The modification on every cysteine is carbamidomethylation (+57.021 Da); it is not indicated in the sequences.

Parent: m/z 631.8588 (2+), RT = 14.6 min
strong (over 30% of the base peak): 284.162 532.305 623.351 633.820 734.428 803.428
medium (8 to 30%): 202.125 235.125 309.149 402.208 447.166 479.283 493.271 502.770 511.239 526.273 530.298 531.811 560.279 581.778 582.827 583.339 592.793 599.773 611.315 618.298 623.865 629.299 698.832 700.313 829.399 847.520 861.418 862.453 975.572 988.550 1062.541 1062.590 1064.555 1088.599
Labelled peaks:
734.428 → y6
847.520 → y7
975.572 → y8
1062.590 → y9
531.811 → y9(2+)
803.428 → b7
402.208 → b7(2+)
479.283 → y8-H2O(2+)
493.271 → b9-H2O(2+)
623.351 → precursor-NH3(2+)
Shortlist:
1) VTSQLHHLSIK [almost certain]
Modified residues: none; Formula: C56H95N17O16; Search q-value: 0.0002; Protein: Liprin-beta-2 (PPFIBP2, Q8ND30); Protein positions: 674-684; Neutral mass: 1261.703 Da; Order taken from the database: V1-T2, L8-K11

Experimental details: The sample was taken from Homo sapiens. Sample details: material: esophagogastric junction tissue. The enzyme used for digestion was trypsin. For these measurements the instrument was autoflex.